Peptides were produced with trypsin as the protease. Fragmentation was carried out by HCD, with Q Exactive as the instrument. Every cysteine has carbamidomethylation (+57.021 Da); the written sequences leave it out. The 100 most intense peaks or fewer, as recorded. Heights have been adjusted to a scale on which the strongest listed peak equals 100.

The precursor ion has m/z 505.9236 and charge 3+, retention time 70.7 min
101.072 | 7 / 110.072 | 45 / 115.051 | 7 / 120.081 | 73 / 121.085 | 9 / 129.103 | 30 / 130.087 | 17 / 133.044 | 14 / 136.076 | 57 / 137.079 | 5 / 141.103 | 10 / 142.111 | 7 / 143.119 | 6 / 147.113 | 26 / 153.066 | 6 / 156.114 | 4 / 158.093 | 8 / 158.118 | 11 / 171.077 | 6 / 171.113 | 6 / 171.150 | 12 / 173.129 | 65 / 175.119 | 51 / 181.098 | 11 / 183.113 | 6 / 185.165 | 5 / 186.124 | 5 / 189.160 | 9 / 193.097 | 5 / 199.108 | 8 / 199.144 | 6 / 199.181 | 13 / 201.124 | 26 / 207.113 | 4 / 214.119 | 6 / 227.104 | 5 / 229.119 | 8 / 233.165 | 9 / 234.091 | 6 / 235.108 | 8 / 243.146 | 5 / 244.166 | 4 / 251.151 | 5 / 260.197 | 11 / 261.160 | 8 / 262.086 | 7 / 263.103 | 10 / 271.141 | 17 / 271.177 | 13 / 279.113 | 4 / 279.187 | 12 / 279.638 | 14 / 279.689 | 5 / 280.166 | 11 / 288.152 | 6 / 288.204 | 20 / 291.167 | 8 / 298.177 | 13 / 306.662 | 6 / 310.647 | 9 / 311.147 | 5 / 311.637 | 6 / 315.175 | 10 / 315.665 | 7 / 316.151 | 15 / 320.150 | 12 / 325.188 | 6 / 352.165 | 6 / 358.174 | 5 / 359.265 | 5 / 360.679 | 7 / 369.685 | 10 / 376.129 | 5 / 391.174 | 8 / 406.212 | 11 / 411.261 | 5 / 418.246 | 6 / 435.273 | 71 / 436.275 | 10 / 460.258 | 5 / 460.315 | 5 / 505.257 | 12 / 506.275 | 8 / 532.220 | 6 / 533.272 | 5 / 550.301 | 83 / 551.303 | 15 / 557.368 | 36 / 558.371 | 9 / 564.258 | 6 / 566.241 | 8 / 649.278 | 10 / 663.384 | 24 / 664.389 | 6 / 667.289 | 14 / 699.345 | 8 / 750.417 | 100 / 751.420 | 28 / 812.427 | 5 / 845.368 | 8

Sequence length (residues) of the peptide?
Length: 11 residues.

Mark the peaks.
y(1) (175.119); y(2) (288.204); y(3) (435.273); y(4) (550.301); y(5) (663.384); y(6) (750.417); b(2) (406.212); b(3) (566.241); b(4) (667.289); y(1)-NH3 (158.093); y(2)-NH3 (271.177); y(3)-NH3 (418.246); y(4)-NH3 (533.272); b(4)-H2O (649.278); int(TV-CO) (173.129); int(TV-H2O) (183.113); int(TV) (201.124); int(LD) (229.119); int(FI-CO) (233.165); int(CT-CO) (234.091); int(DF-CO) (235.108); int(FI) (261.160); int(CT) (262.086); int(DF) (263.103); int(SLD) (316.151); imm. F (120.081); imm. C(cam) (133.044); imm. Y (136.076); imm. F M+1 (121.085); imm. Y M+1 (137.079); y(3) M+1 (436.275); y(4) M+1 (551.303); y(5) M+1 (664.389); y(6) M+1 (751.420)

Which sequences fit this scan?
YK[+114.0429]CTVSLDFIR 90%

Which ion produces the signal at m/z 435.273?
The ion at m/z 435.273 is y(3), corresponding to the last 3 residues (FIR), charge 1+.

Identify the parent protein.
Origin recognition complex subunit 5 (ORC5, O43913), residues 407 to 417.

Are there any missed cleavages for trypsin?
There are none.